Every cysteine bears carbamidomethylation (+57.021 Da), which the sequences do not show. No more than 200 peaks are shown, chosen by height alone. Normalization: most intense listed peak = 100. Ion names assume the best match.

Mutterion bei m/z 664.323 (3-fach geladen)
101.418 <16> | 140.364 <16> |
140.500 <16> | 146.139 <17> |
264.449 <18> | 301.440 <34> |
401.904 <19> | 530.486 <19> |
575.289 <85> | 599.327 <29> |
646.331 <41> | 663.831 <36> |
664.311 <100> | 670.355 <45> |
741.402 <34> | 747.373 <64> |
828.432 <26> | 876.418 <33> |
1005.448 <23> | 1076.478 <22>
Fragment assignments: y(6) 575.289 | y(7) 646.331 | y(8) 747.373 | y(9) 876.418 | y(10) 1005.448 | y(11) 1076.478 | b(6) 599.327 | b(7) 670.355 | b(8) 741.402 | b(9) 828.432
Top hit: RAGNSLAASSAEETAGSAQGR 0.99
Elemental formula: C77H131N29O33
Neutral mass: 1989.947 Da
Order not fixed by the main ion series: R1-L6, G16-R21

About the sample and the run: Sample organism: Sus scrofa domesticus. Enzymatic digestion was performed using trypsin. Instrument: Q Exactive HF; fragmentation: HCD.